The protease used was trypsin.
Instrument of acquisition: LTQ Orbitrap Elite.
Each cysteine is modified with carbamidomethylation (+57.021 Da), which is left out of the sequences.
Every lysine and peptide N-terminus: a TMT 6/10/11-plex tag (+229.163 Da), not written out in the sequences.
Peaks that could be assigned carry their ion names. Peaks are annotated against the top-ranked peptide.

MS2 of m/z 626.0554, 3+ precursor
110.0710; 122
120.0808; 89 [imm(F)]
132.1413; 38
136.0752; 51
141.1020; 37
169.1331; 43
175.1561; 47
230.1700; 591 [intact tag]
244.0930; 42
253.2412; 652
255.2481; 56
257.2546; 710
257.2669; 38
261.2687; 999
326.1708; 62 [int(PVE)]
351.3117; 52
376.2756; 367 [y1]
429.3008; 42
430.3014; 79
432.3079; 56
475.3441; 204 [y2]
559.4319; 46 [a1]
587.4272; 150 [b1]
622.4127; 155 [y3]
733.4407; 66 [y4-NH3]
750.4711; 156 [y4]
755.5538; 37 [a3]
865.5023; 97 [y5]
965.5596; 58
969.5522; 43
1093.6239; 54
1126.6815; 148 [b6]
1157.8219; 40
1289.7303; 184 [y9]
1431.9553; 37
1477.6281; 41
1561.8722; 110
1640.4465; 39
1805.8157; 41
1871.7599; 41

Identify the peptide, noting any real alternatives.
KPVEVDQFVK
Confidence: confident, 99%

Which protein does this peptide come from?
Double-stranded RNA-specific adenosine deaminase (MGAL_10B073666, A0A8B6FM14), residues 634 to 643.

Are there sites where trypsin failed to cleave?
Missed sites: 0.

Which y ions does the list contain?
y1, y2, y3, y4, y5 and y9.

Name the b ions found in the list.
b1 and b6.